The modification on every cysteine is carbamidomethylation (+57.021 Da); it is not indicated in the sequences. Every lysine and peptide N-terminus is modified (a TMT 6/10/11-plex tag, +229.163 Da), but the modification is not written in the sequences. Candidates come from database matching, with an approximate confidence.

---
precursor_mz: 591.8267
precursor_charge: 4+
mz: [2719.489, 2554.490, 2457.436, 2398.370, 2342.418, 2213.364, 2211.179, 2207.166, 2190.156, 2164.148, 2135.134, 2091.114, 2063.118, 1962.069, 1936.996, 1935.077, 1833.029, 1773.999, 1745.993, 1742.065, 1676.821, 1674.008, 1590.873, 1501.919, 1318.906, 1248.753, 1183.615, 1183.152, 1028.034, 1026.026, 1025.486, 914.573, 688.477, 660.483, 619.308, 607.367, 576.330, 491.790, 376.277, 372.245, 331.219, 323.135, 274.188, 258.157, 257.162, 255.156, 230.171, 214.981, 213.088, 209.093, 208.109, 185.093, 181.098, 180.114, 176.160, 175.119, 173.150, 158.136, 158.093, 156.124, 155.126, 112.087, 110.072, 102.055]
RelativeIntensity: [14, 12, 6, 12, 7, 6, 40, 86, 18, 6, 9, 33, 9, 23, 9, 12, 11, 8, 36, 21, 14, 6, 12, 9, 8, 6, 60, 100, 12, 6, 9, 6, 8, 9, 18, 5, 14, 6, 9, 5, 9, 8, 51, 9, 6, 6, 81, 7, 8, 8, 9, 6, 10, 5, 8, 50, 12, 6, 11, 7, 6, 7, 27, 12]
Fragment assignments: y1 +R at 175.119; y2 +V at 274.188; y5 +SEE at 619.308; y12 at 1676.821; b1 +T at 331.219; b2 +K at 688.477; b4 +PE at 914.573; b7 +KTE at 1501.919; b9 +ED at 1745.993; b10 +S at 1833.029; b11 +E at 1962.069; b12 +E at 2091.114; y1-NH3 at 158.093; y2-NH3 at 257.162; a2 at 660.483; a12 at 2063.118; E immonium at 102.055; R-NH3 immonium at 112.087; cleaved tag at 230.171
Peptide: TKPEKTEEDSEEVR (almost certain, 99%)
PTMs: only the fixed ones | Molecular formula: C92[13C]12H173N22[15N]3O36 | Error: -0.5 ppm | Matched intensity: 38% | Bond coverage: 9 of 13 | Organism: Homo sapiens | Neutral mass: 2363.278 Da | Peptide ends: one end was not made by the enzyme | Stretches of unproven order: P3-E4, K5-E7, E8-D9

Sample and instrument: Sample: Homo sapiens. The sample: strain: iPSC line with NKX2-1 GFP and SFTPC tdTomato reporters; material: iPSC-derived alveolar epithelial type 2 cells; genotype: doxycycline-inducible KRAS G12D in AAVS1; extract: whole proteome; tmt mix: doxycycline vs vehicle. The protease here was trypsin. Data were collected on Q Exactive HF-X. The software merged each recognised isotope cluster into one peak at charge 1.